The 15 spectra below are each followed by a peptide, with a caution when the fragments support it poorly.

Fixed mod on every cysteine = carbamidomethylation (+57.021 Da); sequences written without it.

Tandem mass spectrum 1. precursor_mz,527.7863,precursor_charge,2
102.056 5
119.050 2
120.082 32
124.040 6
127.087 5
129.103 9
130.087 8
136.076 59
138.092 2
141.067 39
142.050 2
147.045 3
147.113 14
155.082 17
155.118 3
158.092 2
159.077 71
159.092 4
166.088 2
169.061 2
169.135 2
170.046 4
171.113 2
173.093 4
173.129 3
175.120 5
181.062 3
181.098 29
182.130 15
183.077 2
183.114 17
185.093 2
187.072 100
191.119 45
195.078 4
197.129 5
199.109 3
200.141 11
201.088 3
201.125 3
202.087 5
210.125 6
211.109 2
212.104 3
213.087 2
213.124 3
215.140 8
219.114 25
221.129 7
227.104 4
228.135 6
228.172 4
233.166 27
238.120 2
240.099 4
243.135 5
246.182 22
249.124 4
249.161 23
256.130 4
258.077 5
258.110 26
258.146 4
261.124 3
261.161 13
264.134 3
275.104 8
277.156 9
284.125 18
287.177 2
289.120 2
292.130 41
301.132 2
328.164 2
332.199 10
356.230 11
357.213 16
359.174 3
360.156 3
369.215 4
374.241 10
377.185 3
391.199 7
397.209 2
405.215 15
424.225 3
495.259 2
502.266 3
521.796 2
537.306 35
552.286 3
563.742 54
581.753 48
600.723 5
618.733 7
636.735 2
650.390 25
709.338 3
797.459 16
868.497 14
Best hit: GEAFIYQVK
Match probability: 0.99
Error: +8.1 ppm
Share of listed intensity explained: 45%
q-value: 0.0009
Labelled peaks:
187.072: b(2)
159.077: a(2)
136.076: imm(Y)
537.306: y(4)
120.082: imm(F)
258.110: b(3)
650.390: y(5)
246.182: y(2)
797.459: y(6)
357.213: y(3)-NH3
405.215: int IYQ
868.497: y(7)
147.113: y(1)
356.230: y(3)-H2O
332.199: int AFI
374.241: y(3)
129.103: y(1)-H2O
130.087: y(1)-NH3
391.199: int YQV
102.056: imm(E)
240.099: b(3)-H2O
228.172: y(2)-H2O
424.225: int FIY
552.286: int FIYQ
495.259: int AFIY
169.061: b(2)-H2O

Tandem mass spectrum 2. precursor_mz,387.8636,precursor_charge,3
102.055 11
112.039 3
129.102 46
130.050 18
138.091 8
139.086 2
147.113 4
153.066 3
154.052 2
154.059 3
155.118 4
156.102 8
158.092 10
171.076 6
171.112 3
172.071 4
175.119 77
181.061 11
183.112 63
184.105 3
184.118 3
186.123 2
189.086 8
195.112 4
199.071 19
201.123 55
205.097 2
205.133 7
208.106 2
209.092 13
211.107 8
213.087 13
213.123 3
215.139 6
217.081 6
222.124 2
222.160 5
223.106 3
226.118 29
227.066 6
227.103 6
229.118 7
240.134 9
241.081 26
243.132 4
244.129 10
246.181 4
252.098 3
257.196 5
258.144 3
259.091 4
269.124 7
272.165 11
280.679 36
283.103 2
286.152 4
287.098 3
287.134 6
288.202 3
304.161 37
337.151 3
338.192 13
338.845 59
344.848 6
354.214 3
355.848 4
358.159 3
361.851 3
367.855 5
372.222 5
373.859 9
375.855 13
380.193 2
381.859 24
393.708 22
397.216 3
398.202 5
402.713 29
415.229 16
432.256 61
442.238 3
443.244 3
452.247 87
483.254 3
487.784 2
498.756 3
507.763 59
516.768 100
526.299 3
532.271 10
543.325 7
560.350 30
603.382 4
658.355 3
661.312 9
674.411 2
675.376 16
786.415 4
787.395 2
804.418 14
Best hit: (+42.01)-SEVEDKKER
Match probability: 0.99
Error: +1.4 ppm
Share of listed intensity explained: 63%
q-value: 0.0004
Labelled peaks:
516.768: y(8) 2+
452.247: y(7) 2+
175.119: y(1)
432.256: y(3)
507.763: y(8)-H2O 2+
201.123: int EV-CO
304.161: y(2)
280.679: y(4) 2+
560.350: y(4)
402.713: y(6) 2+
241.081: b(2)-H2O
381.859: p-H2O 3+
393.708: y(6)-H2O 2+
130.050: b(1)
675.376: y(5)
415.229: y(3)-NH3
804.418: y(6)
338.192: y(5) 2+
272.165: y(4)-NH3 2+
102.055: a(1)
158.092: y(1)-NH3
244.129: int DK
240.134: int KE-H2O
211.107: int EV-H2O
543.325: y(4)-NH3
229.118: int EV
287.134: y(2)-NH3
344.848: y(8) 3+
257.196: int KK
372.222: int DKK
286.152: y(2)-H2O
259.091: b(2)
786.415: y(6)-H2O
258.144: int KE
443.244: y(7)-H2O 2+
658.355: y(5)-NH3
358.159: b(3)
787.395: y(6)-NH3

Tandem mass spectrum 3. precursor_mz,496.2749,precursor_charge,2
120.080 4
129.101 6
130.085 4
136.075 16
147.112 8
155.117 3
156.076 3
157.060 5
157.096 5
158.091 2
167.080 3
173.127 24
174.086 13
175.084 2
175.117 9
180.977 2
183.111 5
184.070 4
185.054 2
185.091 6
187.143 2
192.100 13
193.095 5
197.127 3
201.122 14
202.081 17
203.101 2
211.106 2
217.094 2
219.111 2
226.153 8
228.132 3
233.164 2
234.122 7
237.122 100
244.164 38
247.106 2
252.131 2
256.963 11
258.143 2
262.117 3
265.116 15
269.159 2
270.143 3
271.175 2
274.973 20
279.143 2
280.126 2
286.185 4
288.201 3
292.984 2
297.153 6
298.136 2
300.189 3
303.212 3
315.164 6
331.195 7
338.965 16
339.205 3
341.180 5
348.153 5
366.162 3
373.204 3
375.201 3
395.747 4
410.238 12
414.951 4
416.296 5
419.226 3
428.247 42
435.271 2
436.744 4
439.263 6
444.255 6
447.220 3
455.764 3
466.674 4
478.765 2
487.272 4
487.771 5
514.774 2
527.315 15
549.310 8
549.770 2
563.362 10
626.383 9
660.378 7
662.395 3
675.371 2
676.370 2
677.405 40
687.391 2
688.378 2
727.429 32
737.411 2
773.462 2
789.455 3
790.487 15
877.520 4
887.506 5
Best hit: TYTVVPSPK
Match probability: 0.99
Error: -3.4 ppm
Share of listed intensity explained: 52%
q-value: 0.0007
Labelled peaks:
237.122: a(2)
428.247: y(4)
244.164: y(2)
727.429: y(7)
173.127: int TV-CO
136.075: imm(Y)
265.116: b(2)
527.315: y(5)
201.122: int TV
410.238: y(4)-H2O
626.383: y(6)
147.112: y(1)
226.153: y(2)-H2O
331.195: y(3)
129.101: y(1)-H2O
185.091: int PS
183.111: int TV-H2O
157.096: int PS-CO
348.153: b(3)-H2O
130.085: y(1)-NH3
487.272: p-H2O 2+
436.744: y(8)-H2O 2+
167.080: int PS-H2O
447.220: b(4)-H2O
366.162: b(3)
197.127: int VP
300.189: int TVV
247.106: b(2)-H2O

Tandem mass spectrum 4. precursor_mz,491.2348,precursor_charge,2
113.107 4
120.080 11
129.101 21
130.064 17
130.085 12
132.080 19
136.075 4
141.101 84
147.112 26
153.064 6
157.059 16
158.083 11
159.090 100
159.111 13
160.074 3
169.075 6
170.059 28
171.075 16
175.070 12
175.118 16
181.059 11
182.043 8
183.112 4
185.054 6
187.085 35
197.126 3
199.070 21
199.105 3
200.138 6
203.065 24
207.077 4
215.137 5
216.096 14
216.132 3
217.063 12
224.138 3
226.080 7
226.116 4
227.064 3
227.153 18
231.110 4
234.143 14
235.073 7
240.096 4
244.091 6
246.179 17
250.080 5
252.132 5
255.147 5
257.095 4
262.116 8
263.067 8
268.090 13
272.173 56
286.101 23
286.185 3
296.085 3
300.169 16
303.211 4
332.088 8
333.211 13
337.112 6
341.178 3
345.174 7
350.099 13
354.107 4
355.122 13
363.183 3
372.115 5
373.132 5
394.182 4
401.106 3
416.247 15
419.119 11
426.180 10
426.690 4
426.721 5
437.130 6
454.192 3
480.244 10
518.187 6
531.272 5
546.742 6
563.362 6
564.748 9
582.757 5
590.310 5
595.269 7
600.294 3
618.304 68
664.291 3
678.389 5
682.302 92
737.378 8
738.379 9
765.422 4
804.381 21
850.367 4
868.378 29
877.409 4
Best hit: LWSDM(+15.99)SVK
Match probability: 0.99
Error: -8.8 ppm
Share of listed intensity explained: 43%
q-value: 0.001
Labelled peaks:
159.090: imm(W)
682.302: y(6)
618.304: y(6)-CH4SO
272.173: a(2)
868.378: y(7)
147.112: y(1)
129.101: y(1)-H2O
804.381: y(7)-CH4SO
246.179: y(2)
300.169: b(2)
416.247: y(4)-CH4SO
333.211: y(3)
350.099: int SDM(+15.99)
130.085: y(1)-NH3
480.244: y(4)
426.180: y(7)-NH3 2+
332.088: int SDM(+15.99)-H2O
595.269: y(5)
437.130: int SDM(+15.99)S
531.272: y(5)-CH4SO
850.367: y(7)-H2O
664.291: y(6)-H2O

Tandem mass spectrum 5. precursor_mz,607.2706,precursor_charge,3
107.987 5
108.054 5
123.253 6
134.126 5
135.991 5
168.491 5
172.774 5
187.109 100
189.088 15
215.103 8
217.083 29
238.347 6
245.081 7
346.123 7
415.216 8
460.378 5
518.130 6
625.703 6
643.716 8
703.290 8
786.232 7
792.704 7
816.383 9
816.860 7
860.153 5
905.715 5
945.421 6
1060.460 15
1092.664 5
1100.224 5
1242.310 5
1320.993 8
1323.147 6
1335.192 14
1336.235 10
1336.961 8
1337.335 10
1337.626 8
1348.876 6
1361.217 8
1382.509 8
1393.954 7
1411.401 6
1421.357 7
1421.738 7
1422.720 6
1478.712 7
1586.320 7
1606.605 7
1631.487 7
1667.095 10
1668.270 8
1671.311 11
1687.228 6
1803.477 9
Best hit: DVSEETVDELCQHMK
Match probability: 0.90
Error: +7.4 ppm
Share of listed intensity explained: 31%
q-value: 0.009
Labelled peaks:
187.109: a(2)
1060.460: y(8)
816.383: y(6)
215.103: b(2)
415.216: y(3)
703.290: y(5)
346.123: int SEE
945.421: y(7)

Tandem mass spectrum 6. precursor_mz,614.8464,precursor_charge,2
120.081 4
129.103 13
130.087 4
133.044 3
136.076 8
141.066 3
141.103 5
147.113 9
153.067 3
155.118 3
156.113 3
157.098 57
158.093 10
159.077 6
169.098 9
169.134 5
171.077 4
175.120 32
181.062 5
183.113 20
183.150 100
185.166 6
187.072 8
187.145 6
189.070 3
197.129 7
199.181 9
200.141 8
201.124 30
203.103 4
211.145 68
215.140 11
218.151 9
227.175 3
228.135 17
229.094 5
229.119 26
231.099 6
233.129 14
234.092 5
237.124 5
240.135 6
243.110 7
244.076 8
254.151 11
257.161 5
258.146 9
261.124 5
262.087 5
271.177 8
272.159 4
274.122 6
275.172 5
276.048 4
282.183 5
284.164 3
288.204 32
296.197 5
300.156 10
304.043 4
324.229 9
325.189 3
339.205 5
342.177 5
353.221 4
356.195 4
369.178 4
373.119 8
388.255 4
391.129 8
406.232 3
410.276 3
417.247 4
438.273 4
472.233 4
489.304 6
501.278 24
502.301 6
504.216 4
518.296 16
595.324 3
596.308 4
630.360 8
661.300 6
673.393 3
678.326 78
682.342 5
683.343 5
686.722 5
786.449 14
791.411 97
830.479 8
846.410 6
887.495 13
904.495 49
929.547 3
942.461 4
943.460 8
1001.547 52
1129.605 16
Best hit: VGAPLICTELR
Match probability: 0.99
Error: +11.1 ppm
Share of listed intensity explained: 66%
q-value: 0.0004
Labelled peaks:
183.150: int PL-CO
791.411: y(6)
678.326: y(5)
211.145: int PL
157.098: b(2)
1001.547: y(8)
904.495: y(7)
288.204: y(2)
175.120: y(1)
501.278: y(8) 2+
228.135: b(3)
1129.605: y(10)
518.296: y(4)
129.103: a(2)
158.093: y(1)-NH3
199.181: int LI-CO
169.098: int AP
324.229: int PLI
373.119: int CTE-H2O
391.129: int CTE
271.177: y(2)-NH3
244.076: int CT-H2O
200.141: a(3)
661.300: y(5)-NH3
231.099: int TE
274.122: int IC
141.103: int AP-CO
339.205: int GAPL
262.087: int CT
282.183: int APL
234.092: int CT-CO
417.247: y(3)
504.216: int ICTE
203.103: int TE-CO
438.273: b(5)
325.189: b(4)
133.044: imm(C(cam))
410.276: a(5)
227.175: int LI

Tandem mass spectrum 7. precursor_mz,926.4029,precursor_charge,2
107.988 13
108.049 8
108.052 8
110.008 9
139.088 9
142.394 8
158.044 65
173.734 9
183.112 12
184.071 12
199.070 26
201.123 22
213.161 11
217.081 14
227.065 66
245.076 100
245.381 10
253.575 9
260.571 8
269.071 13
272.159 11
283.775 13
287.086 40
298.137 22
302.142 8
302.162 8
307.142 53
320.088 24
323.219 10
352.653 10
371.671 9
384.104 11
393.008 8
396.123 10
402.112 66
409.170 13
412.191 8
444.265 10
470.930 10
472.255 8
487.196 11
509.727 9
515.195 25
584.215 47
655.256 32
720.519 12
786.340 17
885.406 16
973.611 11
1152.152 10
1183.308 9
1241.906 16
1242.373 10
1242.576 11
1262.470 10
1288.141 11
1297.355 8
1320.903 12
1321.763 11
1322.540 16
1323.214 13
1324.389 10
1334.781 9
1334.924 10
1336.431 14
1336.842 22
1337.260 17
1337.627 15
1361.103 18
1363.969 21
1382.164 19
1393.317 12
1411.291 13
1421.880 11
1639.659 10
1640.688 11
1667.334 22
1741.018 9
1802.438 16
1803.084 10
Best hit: (+42.01)-DEDVAAIVIDNGSGM(+15.99)CK
Match probability: 0.45
Alternative assignments: (+42.01)-DEDVAALVIDNGSGM(+15.99)CK (0.45)
The sequence fits with Ile and with Leu.
Labelled peaks (first sequence):
402.112: b(3)
158.044: b(1)
307.142: y(2)
287.086: b(2)
655.256: y(6)
384.104: b(3)-H2O

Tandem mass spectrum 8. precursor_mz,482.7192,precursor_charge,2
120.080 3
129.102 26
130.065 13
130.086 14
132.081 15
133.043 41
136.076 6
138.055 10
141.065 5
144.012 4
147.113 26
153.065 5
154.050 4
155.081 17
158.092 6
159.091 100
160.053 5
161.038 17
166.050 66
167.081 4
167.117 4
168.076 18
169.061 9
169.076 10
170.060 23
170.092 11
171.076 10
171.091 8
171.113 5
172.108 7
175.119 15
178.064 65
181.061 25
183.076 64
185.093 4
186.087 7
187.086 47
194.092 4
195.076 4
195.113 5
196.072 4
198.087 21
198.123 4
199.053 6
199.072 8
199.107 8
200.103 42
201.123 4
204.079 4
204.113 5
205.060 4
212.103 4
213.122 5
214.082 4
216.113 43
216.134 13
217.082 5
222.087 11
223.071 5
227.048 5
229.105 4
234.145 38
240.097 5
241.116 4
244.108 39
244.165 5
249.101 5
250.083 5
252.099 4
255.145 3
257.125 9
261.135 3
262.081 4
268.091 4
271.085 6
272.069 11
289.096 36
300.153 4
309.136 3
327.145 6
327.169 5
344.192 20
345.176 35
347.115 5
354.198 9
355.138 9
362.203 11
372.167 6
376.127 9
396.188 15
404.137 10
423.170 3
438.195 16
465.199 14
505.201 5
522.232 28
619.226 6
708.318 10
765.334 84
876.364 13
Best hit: AQGWCQSK
Match probability: 0.99
Error: +0.6 ppm
Share of listed intensity explained: 43%
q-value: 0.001
Labelled peaks:
159.091: imm(W)
765.334: y(6)
183.076: b(2)-NH3
200.103: b(2)
133.043: imm(C(cam))
234.145: y(2)
345.176: y(3)-NH3
522.232: y(4)
147.113: y(1)
129.102: y(1)-H2O
344.192: y(3)-H2O
438.195: y(7)-H2O 2+
130.086: y(1)-NH3
876.364: y(7)-NH3
216.134: y(2)-H2O
362.203: y(3)
404.137: int GWC
708.318: y(5)
257.125: b(3)
376.127: int CQS
172.108: a(2)
372.167: int QGW
240.097: b(3)-NH3

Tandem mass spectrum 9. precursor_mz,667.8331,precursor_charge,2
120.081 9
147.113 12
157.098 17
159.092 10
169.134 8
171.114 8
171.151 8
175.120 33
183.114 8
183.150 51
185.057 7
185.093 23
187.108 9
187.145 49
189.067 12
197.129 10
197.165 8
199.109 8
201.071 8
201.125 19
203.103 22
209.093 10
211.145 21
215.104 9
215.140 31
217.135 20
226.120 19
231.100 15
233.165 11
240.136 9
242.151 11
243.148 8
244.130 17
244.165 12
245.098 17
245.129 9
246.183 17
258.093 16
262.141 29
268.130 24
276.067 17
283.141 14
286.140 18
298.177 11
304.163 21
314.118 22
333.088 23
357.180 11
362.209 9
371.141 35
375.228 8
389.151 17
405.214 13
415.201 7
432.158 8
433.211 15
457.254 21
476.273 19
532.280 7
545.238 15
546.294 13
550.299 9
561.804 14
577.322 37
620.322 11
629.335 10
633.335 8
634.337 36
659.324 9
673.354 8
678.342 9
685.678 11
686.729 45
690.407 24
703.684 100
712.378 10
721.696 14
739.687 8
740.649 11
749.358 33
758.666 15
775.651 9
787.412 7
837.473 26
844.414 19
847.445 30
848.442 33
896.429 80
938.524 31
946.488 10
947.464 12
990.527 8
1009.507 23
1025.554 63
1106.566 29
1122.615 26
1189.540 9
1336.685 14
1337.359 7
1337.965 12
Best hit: (+42.01)-AMSGVGLCDGVVK
Match probability: 0.90
Error: +11.0 ppm
Share of listed intensity explained: 10%
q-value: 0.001
Labelled peaks:
371.141: b(4)-H2O
847.445: y(8)
314.118: b(3)-H2O
389.151: b(4)
246.183: y(2)
245.098: b(2)
545.238: b(6)
147.113: y(1)
946.488: y(9)
659.324: p-NH3 2+

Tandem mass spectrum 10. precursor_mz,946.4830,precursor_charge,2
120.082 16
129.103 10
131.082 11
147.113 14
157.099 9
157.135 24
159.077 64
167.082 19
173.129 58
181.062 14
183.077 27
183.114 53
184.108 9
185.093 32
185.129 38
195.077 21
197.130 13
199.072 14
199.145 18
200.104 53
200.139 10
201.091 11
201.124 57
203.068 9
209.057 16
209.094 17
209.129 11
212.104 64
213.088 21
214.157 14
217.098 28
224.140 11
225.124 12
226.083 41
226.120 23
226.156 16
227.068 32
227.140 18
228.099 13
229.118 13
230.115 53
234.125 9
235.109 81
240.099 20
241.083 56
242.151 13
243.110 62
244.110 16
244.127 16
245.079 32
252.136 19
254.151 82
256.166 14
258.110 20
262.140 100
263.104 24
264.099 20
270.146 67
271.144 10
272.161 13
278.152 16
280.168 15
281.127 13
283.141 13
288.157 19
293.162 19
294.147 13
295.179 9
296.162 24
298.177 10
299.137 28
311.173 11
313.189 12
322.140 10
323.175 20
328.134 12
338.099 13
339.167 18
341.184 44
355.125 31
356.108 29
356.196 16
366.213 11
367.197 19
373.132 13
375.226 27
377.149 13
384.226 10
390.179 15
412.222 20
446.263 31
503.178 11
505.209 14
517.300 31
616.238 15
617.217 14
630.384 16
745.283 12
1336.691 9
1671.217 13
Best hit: ASLSAAQEDFNQLAALDK
Match probability: 0.90
Error: +10.1 ppm
Share of listed intensity explained: 33%
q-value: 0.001
Labelled peaks:
262.140: y(2)
254.151: b(3)-H2O
270.146: int SLS-H2O
212.104: int SAA-H2O
159.077: b(2)
230.115: int SAA
341.184: b(4)-H2O
446.263: y(4)
517.300: y(5)
375.226: y(3)
412.222: b(5)-H2O
288.157: int SLS
244.127: y(2)-H2O
120.082: imm(F)
630.384: y(6)
356.196: int NQL
390.179: int FNQ
256.166: int LAA
505.209: int DFNQ
147.113: y(1)
377.149: int DFN
272.161: b(3)
313.189: int QLA
131.082: a(2)
384.226: int QLAA
129.103: y(1)-H2O

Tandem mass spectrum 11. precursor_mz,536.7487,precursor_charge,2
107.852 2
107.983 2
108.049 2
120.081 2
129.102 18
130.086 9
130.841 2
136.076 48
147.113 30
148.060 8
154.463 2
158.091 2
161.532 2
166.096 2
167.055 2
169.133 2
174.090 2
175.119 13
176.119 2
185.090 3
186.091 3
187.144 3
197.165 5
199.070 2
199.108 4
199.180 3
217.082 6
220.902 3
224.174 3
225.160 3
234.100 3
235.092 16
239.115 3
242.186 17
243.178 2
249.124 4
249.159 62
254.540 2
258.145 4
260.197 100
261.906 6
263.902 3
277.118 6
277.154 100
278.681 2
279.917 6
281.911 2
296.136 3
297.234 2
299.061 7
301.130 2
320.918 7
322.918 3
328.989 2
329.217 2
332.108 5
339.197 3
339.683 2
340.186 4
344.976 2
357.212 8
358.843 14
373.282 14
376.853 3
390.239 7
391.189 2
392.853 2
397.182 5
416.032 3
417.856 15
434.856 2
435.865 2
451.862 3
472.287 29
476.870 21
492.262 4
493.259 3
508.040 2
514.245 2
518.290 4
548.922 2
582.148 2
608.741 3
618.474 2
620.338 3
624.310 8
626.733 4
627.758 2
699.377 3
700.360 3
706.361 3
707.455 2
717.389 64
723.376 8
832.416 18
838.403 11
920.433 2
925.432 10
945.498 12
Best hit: GTHTLNVDSE
Match probability: 0.90
Error: -0.4 ppm
Share of listed intensity explained: 9%
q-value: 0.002
Labelled peaks:
235.092: y(2)
838.403: b(8)
925.432: b(9)
723.376: b(7)
624.310: b(6)
148.060: y(1)
217.082: y(2)-H2O
332.108: y(3)-H2O
397.182: b(4)
296.136: b(3)

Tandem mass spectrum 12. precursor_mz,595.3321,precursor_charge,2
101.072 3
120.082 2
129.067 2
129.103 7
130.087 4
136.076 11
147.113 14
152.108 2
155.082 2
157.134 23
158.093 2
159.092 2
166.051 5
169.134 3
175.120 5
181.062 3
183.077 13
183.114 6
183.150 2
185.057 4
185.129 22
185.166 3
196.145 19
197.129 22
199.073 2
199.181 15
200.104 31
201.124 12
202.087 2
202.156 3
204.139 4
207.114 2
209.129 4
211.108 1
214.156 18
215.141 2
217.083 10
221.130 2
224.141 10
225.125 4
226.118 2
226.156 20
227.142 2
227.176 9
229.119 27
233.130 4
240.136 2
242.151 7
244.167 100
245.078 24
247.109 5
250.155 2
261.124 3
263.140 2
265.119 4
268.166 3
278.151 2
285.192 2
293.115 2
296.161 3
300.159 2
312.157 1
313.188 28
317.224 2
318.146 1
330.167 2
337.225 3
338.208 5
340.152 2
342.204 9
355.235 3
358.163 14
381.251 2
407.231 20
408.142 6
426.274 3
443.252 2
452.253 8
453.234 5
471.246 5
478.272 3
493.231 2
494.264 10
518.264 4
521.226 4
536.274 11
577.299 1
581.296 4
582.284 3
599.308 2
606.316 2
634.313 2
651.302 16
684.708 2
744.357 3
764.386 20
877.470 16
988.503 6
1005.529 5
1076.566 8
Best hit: IAQLLDEYPK
Match probability: 0.99
Error: +8.9 ppm
Share of listed intensity explained: 73%
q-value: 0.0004
Labelled peaks:
244.167: y(2)
200.104: int AQ
313.188: b(3)
229.119: int LD
245.078: int DE
157.134: a(2)
185.129: b(2)
226.156: y(2)-H2O
407.231: y(3)
764.386: y(6)
214.156: int QL-CO
651.302: y(5)
877.470: y(7)
199.181: int LL-CO
147.113: y(1)
358.163: int LDE
201.124: int LD-CO
536.274: y(4)
136.076: imm(Y)
217.083: int DE-CO
494.264: y(8)-H2O 2+
227.176: int LL
342.204: int LLD
1076.566: y(9)
242.151: int QL
129.103: y(1)-H2O
988.503: y(8)-NH3
408.142: int DEY
471.246: int LLDE
1005.529: y(8)
265.119: int EY-CO
233.130: int YP-CO
518.264: y(4)-H2O
521.226: int LDEY
130.087: y(1)-NH3
101.072: imm(Q)
426.274: b(4)
355.235: int QLL
296.161: b(3)-NH3
261.124: int YP
293.115: int EY
227.142: y(2)-NH3
285.192: a(3)
340.152: int LDE-H2O

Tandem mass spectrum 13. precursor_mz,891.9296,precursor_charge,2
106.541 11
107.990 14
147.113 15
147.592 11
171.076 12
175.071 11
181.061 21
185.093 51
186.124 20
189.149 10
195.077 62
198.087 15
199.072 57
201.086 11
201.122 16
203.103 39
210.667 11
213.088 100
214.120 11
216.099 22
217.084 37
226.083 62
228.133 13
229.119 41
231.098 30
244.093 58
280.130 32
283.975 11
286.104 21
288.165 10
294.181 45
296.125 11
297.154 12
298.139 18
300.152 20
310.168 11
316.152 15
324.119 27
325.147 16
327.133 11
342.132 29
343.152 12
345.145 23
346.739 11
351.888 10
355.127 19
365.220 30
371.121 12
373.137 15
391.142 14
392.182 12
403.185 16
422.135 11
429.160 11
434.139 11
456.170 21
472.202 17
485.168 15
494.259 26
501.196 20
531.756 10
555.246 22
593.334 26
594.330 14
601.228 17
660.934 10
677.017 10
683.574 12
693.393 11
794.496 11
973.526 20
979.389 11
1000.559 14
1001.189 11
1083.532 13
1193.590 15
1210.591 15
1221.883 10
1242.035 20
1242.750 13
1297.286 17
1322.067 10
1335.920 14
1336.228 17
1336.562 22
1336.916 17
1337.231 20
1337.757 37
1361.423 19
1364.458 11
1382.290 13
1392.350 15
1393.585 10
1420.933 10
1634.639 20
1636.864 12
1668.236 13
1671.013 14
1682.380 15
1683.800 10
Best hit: ETENVQSSSEVVEAFK
Match probability: 0.90
Error: +7.1 ppm
Share of listed intensity explained: 23%
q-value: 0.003
Labelled peaks:
213.088: b(2)-H2O
294.181: y(2)
203.103: a(2)
231.098: b(2)
365.220: y(3)
342.132: b(3)-H2O
593.334: y(5)
494.259: y(4)
555.246: b(5)-H2O
456.170: b(4)-H2O
298.139: int SEV-H2O
403.185: int SSEV
1193.590: y(11)-NH3
1210.591: y(11)
147.113: y(1)
316.152: int SEV

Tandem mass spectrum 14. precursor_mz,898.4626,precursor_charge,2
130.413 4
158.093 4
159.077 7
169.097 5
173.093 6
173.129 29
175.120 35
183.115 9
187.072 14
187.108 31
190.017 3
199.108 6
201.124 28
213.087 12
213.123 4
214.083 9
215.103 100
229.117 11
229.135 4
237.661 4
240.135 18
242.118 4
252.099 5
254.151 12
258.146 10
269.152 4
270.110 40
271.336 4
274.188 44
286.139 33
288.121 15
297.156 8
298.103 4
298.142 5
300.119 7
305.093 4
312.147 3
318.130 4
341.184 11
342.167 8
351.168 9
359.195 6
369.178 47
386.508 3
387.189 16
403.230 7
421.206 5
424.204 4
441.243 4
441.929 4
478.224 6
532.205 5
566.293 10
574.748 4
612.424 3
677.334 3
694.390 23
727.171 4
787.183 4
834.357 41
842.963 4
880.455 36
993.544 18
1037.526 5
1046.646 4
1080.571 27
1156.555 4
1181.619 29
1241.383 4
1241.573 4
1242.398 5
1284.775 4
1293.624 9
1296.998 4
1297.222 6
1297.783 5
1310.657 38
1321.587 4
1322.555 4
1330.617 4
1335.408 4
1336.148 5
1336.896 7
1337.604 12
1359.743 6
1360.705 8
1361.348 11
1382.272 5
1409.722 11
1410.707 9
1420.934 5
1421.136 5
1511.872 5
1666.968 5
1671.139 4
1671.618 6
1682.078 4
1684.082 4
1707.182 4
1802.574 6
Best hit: VDATVETSLGEKYEVR
Match probability: 0.99
Error: +5.9 ppm
Share of listed intensity explained: 63%
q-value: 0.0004
Labelled peaks:
215.103: b(2)
369.178: b(4)-H2O
274.188: y(2)
270.110: int DAT-H2O
1310.657: y(11)
880.455: y(7)
175.120: y(1)
286.139: b(3)
187.108: a(2)
1181.619: y(10)
173.129: int TV-CO
201.124: int TV
1080.571: y(9)
694.390: y(5)
993.544: y(8)
387.189: b(4)
288.121: int DAT
187.072: int DA
1409.722: y(12)
229.117: int VE
566.293: y(4)
258.146: a(3)
183.115: int TV-H2O
1293.624: y(11)-NH3
159.077: int DA-CO
300.119: int ETS-H2O
403.230: y(3)
173.093: int AT
359.195: a(4)
421.206: int EKY
318.130: int ETS
158.093: y(1)-NH3

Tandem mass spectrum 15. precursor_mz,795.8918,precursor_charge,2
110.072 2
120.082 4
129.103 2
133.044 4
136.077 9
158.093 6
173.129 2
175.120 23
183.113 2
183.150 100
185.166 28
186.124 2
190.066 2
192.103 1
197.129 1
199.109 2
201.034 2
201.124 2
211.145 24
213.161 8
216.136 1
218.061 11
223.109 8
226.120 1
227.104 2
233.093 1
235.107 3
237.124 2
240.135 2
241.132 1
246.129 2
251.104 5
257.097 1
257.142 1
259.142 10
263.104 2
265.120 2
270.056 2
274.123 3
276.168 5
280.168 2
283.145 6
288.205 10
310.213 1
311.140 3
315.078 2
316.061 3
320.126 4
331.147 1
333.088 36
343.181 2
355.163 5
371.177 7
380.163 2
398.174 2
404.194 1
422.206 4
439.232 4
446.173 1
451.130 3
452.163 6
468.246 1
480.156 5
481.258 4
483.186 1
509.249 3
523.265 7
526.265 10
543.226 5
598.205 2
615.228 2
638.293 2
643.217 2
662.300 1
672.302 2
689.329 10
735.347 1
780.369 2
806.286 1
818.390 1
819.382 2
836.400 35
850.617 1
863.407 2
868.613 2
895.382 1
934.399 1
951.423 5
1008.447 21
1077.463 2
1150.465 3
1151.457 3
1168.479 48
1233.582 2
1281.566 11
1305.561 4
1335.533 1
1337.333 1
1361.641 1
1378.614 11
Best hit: VIPICGDFYSYTR
Match probability: 0.99
Error: +8.9 ppm
Share of listed intensity explained: 81%
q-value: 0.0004
Labelled peaks:
183.150: int IP-CO
1168.479: y(9)
333.088: int CGD
836.400: y(6)
185.166: a(2)
211.145: int IP
175.120: y(1)
1008.447: y(8)
1281.566: y(10)
218.061: int CG
1378.614: y(11)
689.329: y(5)
526.265: y(4)
259.142: y(2)-NH3
136.077: imm(Y)
213.161: b(2)
223.109: int YS-CO
371.177: int PIC
158.093: y(1)-NH3
283.145: int FY-CO
543.226: int PICGD
251.104: int YS
480.156: int CGDF
951.423: y(7)
276.168: y(2)
439.232: y(3)
120.082: imm(F)
422.206: y(3)-NH3
320.126: int GDF
133.044: imm(C(cam))
235.107: int DF-CO
1151.457: y(9)-NH3
274.123: int IC
1150.465: y(9)-H2O
311.140: int FY
380.163: int FYS-H2O
263.104: int DF
265.120: int YT
237.124: int YT-CO
190.066: int CG-CO
398.174: int FYS
672.302: y(5)-NH3
246.129: int IC-CO
331.147: int ICG
233.093: int YS-H2O
310.213: b(3)
818.390: y(6)-H2O
934.399: y(7)-NH3
446.173: int ICGD

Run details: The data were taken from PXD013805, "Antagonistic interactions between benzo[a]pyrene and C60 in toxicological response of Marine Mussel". Sample source (organism): Mytilus galloprovincialis. Digestive gland homogenised in RIPA buffer; 100 µg protein digested by FASP with trypsin, STAGE-tip cleanup; nano RSLC separation, positive ESI on Orbitrap Velos Pro, data-dependent top-10 CID, label-free. Experimental condition: material: digestive gland. Protein cleavage by trypsin. The data come from LTQ Orbitrap Velos.